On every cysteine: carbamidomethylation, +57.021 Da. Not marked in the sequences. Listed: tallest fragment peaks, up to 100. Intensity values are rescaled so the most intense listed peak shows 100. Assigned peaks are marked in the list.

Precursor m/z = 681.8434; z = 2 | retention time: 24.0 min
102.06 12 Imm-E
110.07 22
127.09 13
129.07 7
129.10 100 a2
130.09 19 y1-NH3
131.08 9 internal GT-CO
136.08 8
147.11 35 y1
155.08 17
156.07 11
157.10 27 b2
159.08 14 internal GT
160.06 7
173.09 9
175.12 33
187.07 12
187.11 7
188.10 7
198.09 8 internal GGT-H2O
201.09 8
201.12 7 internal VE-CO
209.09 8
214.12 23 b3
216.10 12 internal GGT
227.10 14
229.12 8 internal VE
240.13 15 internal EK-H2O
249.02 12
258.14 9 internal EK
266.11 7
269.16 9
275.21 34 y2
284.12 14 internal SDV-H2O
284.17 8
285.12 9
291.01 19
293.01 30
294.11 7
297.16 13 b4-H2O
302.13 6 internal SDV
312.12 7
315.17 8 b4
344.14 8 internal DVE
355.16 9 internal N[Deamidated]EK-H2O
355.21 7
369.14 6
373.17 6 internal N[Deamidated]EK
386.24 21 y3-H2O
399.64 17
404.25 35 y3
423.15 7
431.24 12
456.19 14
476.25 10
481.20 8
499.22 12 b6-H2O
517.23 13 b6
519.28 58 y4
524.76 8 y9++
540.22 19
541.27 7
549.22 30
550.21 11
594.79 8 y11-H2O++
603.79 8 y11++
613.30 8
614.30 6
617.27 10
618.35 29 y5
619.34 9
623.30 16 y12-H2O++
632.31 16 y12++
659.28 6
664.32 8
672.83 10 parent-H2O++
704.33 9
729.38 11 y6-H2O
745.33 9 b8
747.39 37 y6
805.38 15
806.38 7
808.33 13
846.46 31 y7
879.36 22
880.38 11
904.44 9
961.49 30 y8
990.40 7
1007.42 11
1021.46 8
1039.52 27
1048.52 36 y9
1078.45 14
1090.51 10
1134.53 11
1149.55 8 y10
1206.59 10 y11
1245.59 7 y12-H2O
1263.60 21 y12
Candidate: VGGTSDVEVN[Deamidated]EKK
Conf.: confident, 99%
Other candidates: none close
Modified residues: deamidation on N10
Molecular formula: C56H95N15O24
Theoretical neutral mass: 1361.6674 Da
Bond coverage: 12 of 12
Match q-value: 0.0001
Precursor neutral mass: 1361.672 Da

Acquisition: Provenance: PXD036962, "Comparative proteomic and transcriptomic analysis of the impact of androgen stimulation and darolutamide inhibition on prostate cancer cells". This one is from Homo sapiens. The protease here was trypsin. Mass spectrometer: Q Exactive Plus. Fragmentation method: HCD.